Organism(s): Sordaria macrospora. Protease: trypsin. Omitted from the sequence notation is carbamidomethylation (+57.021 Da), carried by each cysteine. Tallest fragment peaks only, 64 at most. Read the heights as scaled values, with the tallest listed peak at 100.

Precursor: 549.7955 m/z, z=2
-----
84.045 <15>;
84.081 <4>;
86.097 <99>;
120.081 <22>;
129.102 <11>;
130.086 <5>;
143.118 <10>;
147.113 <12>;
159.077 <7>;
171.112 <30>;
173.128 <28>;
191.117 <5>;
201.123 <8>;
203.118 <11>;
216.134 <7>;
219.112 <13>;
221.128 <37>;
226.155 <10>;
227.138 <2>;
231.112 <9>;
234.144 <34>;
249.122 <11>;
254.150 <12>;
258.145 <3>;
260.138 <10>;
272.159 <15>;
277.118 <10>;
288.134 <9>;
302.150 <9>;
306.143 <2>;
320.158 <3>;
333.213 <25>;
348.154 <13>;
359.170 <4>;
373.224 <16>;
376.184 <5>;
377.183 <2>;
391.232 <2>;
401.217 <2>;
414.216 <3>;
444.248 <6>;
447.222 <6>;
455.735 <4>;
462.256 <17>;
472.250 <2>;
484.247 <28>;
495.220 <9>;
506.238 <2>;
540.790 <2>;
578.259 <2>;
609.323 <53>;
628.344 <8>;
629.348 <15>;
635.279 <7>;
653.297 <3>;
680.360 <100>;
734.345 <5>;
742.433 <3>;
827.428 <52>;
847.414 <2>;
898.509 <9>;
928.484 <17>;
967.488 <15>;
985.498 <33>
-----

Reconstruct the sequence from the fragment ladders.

Precursor neutral mass is 1097.576 Da (m/z 549.7955, charge state 2+).

Beginning at water plus a proton (19.018), read the y ions from the C-terminus:
y1 147.113: +128.095 = K
y2 234.144: +87.031 = S
y3 333.213: +99.069 = V
y4 462.256: +129.043 = E
y5 609.323: +147.067 = F
y6 680.360: +71.037 = A
y7 827.428: +147.068 = F
y8 928.484: +101.056 = T
y9 985.498: +57.014 = G
Intact peptide (MH+) less the final y ion: 113.09 = L/I

b ladder as read from the N-terminus, with a proton (1.007) as the base:
b2 171.112: +170.105 = perhaps A + V, or G + L/I (order unknown)
b3 272.159: +101.047 = T

The match is LGTFAFEVSK (calculated mass 1097.576 Da). Caveat: nothing in these steps tells L from I.

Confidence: 99%
Peak assignments: y6 = 680.360, Imm-L/I = 86.097, y5 = 609.323, y7 = 827.428, int TF-CO = 221.128, y2 = 234.144, y9 = 985.498, b2 = 171.112, y9-H2O^2 = 484.247, y3 = 333.213, Imm-F = 120.081, y4 = 462.256, y8 = 928.484, Imm-E-H2O = 84.045, y9-H2O = 967.488, b3 = 272.159, int AFE = 348.154, int FA = 219.112, y1 = 147.113, b3-H2O = 254.150, y1-H2O = 129.102, int TF = 249.122, a2 = 143.118, int FE = 277.118, int TF-H2O = 231.112, int TFA-H2O = 302.150, int GTF-H2O = 288.134, int FAFE = 495.220, int GT = 159.077, y2-H2O = 216.134, y4-H2O = 444.248, int AFEV = 447.222, int FA-CO = 191.117, y1-NH3 = 130.086, int FEV = 376.184, Imm-K-NH3 = 84.081, y8-H2O^2 = 455.735, int TFA = 320.158, y7^2 = 414.216, b4-H2O = 401.217, b5-H2O = 472.250, int GTF = 306.143, p-H2O^2 = 540.790, int GTFA = 377.183